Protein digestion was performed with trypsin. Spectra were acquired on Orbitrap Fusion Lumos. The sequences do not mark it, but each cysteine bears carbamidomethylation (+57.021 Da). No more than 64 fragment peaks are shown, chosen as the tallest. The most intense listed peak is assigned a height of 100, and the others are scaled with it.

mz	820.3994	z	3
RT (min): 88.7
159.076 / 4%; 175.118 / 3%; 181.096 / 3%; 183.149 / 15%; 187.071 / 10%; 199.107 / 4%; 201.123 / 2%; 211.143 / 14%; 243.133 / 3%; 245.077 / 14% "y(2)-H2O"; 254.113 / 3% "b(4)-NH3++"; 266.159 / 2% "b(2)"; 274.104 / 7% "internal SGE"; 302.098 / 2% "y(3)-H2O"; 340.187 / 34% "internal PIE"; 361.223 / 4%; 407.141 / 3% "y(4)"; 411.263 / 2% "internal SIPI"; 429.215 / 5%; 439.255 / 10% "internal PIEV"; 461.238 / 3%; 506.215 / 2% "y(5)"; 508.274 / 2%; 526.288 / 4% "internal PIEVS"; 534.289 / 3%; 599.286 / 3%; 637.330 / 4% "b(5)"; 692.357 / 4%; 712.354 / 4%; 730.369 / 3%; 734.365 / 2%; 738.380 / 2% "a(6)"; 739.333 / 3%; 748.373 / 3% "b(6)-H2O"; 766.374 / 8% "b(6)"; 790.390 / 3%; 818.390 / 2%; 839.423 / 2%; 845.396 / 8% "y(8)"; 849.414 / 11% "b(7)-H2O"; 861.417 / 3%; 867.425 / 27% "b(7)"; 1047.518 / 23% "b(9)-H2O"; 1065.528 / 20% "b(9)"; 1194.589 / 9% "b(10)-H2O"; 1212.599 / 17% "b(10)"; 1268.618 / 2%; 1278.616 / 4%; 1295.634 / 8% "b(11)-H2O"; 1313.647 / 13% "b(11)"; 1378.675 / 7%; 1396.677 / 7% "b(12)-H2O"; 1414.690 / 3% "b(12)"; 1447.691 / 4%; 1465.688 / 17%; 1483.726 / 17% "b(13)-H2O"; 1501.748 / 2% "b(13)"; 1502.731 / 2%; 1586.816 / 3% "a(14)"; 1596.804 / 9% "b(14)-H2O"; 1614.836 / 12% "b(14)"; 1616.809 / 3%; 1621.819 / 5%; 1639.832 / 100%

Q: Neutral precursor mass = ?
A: The neutral mass is 2458.176 Da, from (m/z − 1.00728) × 3.

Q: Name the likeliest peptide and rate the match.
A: {"KHEELETPTFTTSIPIEVSGED": "99%"}

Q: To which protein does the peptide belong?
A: CLIC N-terminal domain-containing protein (g.29337, A0A1B6G3Y8, Cuerna arida), residues 237 to 258; number of other genes with the same peptide: 1.